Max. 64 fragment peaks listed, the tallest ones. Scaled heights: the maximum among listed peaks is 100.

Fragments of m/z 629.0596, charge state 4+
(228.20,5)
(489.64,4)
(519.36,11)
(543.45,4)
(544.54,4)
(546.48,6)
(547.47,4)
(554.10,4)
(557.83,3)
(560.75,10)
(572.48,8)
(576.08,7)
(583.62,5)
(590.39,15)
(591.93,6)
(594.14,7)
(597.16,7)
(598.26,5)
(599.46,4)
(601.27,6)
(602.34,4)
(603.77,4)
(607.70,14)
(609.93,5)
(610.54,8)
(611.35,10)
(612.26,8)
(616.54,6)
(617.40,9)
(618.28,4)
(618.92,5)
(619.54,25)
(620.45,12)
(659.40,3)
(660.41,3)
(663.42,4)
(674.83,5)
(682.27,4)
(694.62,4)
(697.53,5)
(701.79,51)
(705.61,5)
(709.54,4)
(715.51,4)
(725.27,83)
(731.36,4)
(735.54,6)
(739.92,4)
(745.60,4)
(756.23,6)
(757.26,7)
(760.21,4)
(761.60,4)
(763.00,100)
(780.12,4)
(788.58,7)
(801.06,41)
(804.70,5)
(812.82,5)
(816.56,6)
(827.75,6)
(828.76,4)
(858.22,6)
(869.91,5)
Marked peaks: 682.27 [y5], 560.75 [y9^2], 572.48 [y14^3], 701.79 [y17^3 +NC[Carbamidomethyl]I], 725.27 [y18^3 +A], 763.00 [y19^3 +L], 801.06 [y20^3 +N], 611.35 [b16^3]
Proposed sequence: INLANC[Carbamidomethyl]ISHQIEPANREFC[Carbamidomethyl]AR
ID confidence: high, 98%
PTMs: carbamidomethylation on C6 and carbamidomethylation on C19
Bond coverage: 7 of 20
Protein match: Anillin (Anln, Q8K298)
Residues the ladder does not order: N5-I7, S8-E12, P13-R16, E17-R21

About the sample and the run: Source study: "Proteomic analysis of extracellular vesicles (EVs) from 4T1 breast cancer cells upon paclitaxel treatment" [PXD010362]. The sample originates from Mus musculus. Recorded for this sample: strain: 4T1; material: extracellular vesicles; treatment: paclitaxel; time: 72 h; medium: EV-depleted medium with 5% FBS. The instrument in this experiment was LTQ Orbitrap Elite. Expect fragment mass errors of up to 0.5 m/z.